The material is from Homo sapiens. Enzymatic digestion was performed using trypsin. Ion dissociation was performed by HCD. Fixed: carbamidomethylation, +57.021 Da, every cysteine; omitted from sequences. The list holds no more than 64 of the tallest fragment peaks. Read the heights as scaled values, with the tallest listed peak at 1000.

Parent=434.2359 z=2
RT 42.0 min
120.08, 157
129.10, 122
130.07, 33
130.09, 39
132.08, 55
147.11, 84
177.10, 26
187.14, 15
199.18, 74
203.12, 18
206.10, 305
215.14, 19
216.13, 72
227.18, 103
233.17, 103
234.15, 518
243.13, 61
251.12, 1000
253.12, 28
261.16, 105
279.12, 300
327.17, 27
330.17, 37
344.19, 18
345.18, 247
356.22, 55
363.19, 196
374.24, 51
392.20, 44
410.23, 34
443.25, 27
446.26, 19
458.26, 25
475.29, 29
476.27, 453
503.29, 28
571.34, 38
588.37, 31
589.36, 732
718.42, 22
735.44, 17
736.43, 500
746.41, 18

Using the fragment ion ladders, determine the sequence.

The precursor has m/z 434.2359 and charge 2+, which gives a neutral mass of 866.457 Da.

y ions in order from the C-terminus, measured from water plus a proton (19.018):
y1 147.11: +128.09 = K
y2 234.15: +87.04 = S
y3 363.19: +129.04 = a gap consistent with E
y4 476.27: +113.08 = L/I
y5 589.36: +113.09 = L/I
y6 736.43: +147.07 = F
Between the last y ion and the whole peptide (MH+): 131.03 = M

We read the b series from the N-terminus, starting from a proton (1.007):
b2 279.12: +278.11 = tentatively F + M, order unknown
b3 392.20: +113.08 = L/I

Partial sequence: MFLL[129.04 Da]SK. Each L may be isoleucine.

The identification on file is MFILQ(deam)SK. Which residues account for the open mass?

The gap of 129.04 is Q(deam), calculated 129.043.
Whole peptide: calculated 866.457 Da, measured 866.457.

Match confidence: 0.98
What each peak is: y1 = 147.11, y2 = 234.15, y3 = 363.19, y4 = 476.27, y5 = 589.36, y6 = 736.43, b2 = 279.12, b3 = 392.20, y1-H2O = 129.10, y1-NH3 = 130.09, y2-H2O = 216.13, y3-H2O = 345.18, y4-H2O = 458.26, y5-H2O = 571.34, y6-H2O = 718.42, a2 = 251.12, internal IL-CO = 199.18, internal LQ(deam)-CO = 215.14, internal IL = 227.18, internal FI-CO = 233.17, internal LQ(deam) = 243.13, internal FI = 261.16, internal LQ(deam)S = 330.17, internal ILQ(deam) = 356.22, internal FIL = 374.24, internal ILQ(deam)S = 443.25, internal FILQ(deam) = 503.29, imm F = 120.08